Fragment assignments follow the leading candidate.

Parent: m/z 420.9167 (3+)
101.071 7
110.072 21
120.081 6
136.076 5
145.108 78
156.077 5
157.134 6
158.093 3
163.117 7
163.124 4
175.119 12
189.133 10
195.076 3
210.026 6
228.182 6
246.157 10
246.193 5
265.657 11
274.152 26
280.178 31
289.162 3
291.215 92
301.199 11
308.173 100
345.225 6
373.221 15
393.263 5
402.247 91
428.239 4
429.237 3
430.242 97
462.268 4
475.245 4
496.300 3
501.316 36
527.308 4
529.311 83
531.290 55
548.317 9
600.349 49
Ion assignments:
291.215  y(1)
548.317  y(3)
274.152  b(1)
373.221  b(2)
430.242  b(3)
529.311  b(4)
600.349  b(5)
531.290  y(3)-NH3
265.657  y(3)-H2O^2
246.157  a(1)
345.225  a(2)
402.247  a(3)
501.316  a(4)
101.071  immonium Q
145.108  intact tag
Candidate: (itraq4)-EVGVALQEK(itraq4)
Probability correct: 99%
Precursor error: -3.7 ppm | Bonds covered: 7 of 8 | Protein match: Aldo-keto reductase family 1 member B1 (Akr1b1, P45376) | Species: Mus musculus

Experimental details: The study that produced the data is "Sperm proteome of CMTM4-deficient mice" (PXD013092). Sample species: Mus musculus. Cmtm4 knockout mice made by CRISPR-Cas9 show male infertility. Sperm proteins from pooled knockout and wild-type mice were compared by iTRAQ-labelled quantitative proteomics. Recorded for this sample: material: sperm; itraq mix: Cmtm4 knockout and wild type. Proteolytic enzyme: trypsin. Spectrometer: Q Exactive.